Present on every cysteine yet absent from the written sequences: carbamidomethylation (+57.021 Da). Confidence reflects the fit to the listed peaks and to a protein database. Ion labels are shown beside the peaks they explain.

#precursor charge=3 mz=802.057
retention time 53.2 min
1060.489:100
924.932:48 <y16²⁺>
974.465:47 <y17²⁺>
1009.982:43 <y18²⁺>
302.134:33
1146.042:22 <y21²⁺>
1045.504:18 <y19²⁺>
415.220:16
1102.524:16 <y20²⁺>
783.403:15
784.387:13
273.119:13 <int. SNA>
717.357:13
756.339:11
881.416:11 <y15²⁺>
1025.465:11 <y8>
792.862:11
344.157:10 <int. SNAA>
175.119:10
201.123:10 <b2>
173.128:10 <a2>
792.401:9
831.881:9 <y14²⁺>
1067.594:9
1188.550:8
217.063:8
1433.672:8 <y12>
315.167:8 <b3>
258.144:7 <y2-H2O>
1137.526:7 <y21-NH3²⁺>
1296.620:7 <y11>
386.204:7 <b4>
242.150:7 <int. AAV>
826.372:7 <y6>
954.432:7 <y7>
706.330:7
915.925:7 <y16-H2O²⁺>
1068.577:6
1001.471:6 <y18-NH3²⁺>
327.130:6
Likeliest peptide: ISNAAVSVNDHSALAQFCKDEK
Confidence: 99%
Modified residues: only the fixed ones
Chemical formula: C101H162N30O36S
Calculated monoisotopic mass: 2403.1489 Da
Matched intensity: 56%
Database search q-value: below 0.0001
From protein: Trifunctional purine biosynthetic protein adenosine-3 (Gart, Q64737)
Neutral mass: 2403.149 Da

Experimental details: Sample organism: Mus musculus. Sample details: strain: C57BL/6; material: jejunum enterocytes. enzyme=trypsin. Fragmentation type: HCD.